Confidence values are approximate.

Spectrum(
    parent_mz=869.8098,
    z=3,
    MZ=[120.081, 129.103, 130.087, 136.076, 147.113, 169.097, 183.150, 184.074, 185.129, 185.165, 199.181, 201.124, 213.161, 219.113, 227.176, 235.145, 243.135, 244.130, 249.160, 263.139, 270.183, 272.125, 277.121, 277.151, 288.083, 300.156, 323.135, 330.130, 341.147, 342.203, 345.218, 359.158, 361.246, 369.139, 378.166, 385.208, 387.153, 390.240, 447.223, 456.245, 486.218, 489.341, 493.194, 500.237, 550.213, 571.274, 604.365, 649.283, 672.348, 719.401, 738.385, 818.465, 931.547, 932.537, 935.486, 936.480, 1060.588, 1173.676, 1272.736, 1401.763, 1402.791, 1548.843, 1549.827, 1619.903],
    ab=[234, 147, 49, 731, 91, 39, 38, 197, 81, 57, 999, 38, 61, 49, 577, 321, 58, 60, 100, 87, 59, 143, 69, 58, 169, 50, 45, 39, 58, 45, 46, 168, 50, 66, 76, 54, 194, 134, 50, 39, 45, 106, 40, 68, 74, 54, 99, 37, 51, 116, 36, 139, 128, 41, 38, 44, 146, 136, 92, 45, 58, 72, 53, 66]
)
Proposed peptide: IIYVDDGVLAFEVLEIVDDKTIK (secure, 99%)
Formula: C121H195N25O38
Monoisotopic mass: 2606.4095 Da
Mass error: -0.7 ppm
Bond coverage: 14 of 22
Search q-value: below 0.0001
What each peak is: y1 147.113, y3 361.246, y4 489.341, y5 604.365, y6 719.401, y7 818.465, y8 931.547, y9 1060.588, y10 1173.676, y11 1272.736, y13 1548.843, y14 1619.903, b2 227.176, b3 390.240, y1-H2O 129.103, y1-NH3 130.087, a2 199.181, int. LA 185.129, int. VL-CO 185.165, int. VL 213.161, int. AF 219.113, int. YV-CO 235.145, int. LE 243.135, int. DK 244.130, int. YV 263.139, int. GVL 270.183, int. DGV 272.125, int. FE 277.121, int. DDG 288.083, int. VDD 330.130, int. EVL 342.203, int. DDK 359.158, int. YVD 378.166, int. DGVL 385.208, int. VDDG 387.153, int. AFEV 447.223, int. YVDD 493.194, immonium F 120.081, immonium Y 136.076

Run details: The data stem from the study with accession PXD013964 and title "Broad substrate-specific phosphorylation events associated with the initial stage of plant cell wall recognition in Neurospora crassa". Species sampled: Neurospora crassa. Recorded for this sample: strain: FGSC 2489; genotype: wild type; medium: Vogel's salts, pre-grown on 2% sucrose; treatment: cellobiose; dose: 0.5%; time: 2 minute. The digestion used trypsin. Analysis was carried out on Q Exactive.